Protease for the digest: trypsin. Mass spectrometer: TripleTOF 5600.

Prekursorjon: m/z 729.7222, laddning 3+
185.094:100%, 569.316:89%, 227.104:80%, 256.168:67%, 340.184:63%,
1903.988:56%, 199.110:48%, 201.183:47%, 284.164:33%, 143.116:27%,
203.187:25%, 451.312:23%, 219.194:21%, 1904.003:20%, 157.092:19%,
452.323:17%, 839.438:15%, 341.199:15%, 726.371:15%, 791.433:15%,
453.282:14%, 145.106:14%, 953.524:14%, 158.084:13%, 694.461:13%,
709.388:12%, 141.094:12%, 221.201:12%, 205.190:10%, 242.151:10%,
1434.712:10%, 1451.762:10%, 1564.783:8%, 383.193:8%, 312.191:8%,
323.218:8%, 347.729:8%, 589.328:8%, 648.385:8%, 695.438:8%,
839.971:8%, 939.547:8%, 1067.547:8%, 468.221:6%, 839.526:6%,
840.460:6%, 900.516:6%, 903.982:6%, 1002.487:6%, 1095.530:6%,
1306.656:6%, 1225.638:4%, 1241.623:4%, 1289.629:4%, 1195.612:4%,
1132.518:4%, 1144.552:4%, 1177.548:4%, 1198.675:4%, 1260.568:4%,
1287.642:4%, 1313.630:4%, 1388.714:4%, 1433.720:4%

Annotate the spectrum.
b2 at 185.094, a3 at 256.168, internal PEL at 340.184, b3 at 284.164, y1 at 451.312, y13 at 1904.003, y9++ at 726.371, y3 at 694.461, internal PELLQQ at 709.388, y9-NH3 at 1434.712, y9 at 1451.762, y3++ at 347.729, y6 at 1067.547, y12++ at 903.982, y8-NH3 at 1306.656, y7 at 1195.612, y9-H2O at 1433.720

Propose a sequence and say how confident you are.
- [Acetyl]-AAVPELLQQQEEDRSK[iTRAQ8plex]: 0.99